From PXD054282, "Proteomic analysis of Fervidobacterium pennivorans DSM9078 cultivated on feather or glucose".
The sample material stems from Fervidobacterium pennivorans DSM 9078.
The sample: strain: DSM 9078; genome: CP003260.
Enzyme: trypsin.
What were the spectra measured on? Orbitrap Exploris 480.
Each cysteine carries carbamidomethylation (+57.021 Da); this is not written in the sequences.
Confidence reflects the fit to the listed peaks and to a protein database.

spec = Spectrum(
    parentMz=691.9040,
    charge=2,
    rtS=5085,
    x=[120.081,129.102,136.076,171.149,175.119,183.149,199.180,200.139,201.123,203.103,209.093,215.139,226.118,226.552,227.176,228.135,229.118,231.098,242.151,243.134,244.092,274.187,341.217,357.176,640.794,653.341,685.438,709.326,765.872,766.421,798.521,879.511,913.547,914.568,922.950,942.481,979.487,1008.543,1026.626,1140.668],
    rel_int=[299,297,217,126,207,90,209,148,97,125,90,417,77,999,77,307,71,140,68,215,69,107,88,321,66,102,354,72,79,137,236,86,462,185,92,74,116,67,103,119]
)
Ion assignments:
y1 +R: 175.119
y7: 685.438
y8 +I: 798.521
y9 +D: 913.547
y10 +I: 1026.626
y11 +N: 1140.668
b2 +IE: 243.134
b3 +N: 357.176
a2: 215.139
internal-IGG: 228.135
internal-GVAL: 341.217
Matches:
1) IENIDIGGVALLR, secure
Formula: C61H107N17O19
Calculated mass: 1381.7929 Da
Intensity explained: 39%
Cleavages seen: 6 of 12
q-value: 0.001
From protein: AICAR transformylase/IMP cyclohydrolase PurH (Ferpe_1480, H9UDF6)
Residues: 120-132
Neutral mass: 1381.793 Da
Termini: one end was not made by the enzyme